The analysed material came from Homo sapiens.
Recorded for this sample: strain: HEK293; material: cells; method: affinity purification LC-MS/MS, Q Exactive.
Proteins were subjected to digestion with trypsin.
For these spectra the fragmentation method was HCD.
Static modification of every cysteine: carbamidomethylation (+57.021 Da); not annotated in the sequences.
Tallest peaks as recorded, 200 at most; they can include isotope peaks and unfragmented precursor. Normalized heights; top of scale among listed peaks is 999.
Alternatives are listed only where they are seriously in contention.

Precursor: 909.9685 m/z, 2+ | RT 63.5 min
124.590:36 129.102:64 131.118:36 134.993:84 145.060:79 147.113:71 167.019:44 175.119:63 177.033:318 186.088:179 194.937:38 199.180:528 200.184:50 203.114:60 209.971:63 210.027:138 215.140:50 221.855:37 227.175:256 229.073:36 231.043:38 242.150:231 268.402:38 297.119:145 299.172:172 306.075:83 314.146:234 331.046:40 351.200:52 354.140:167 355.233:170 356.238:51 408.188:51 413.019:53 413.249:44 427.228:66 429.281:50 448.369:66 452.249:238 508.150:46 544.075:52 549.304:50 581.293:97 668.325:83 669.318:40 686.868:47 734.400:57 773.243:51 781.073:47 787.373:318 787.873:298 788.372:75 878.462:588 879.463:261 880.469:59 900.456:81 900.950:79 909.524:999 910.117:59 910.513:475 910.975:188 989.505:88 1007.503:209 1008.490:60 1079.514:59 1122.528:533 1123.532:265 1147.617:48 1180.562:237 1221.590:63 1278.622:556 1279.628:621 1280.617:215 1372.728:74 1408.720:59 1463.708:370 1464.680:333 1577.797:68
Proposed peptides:
1) IIQGQGVDEPLSETGFK as its M+1 isotope (confidence 90%)
PTMs: none
Theoretical neutral mass: 1816.9207 Da
Matched intensity: 56%
Source protein: Fructose-2,6-bisphosphatase TIGAR (TIGAR, Q9NQ88)
Residues: 21-37
Ion assignments: y1 = 147.113, y3 = 351.200, y4 = 452.249, y5 = 581.293, y6 = 668.325, y8 = 878.462, y9 = 1007.503, y10 = 1122.528, y11 = 1221.590, y12 = 1278.622, y14 = 1463.708, b2 = 227.175, b3 = 355.233, y1-H2O = 129.102, y15-H2O²⁺ = 787.373, a2 = 199.180, p-H2O²⁺ = 900.456, int(QG) = 186.088, int(IQ) = 242.150, int(IQG) = 299.172, int(QGQ) = 314.146, int(IQGQ) = 427.228, a2+i = 200.184, b3+i = 356.238, y15-H2O²⁺+i = 787.873, y15-H2O²⁺+2i = 788.372, y8+i = 879.463, y8+2i = 880.469, y10+i = 1123.532, y12+i = 1279.628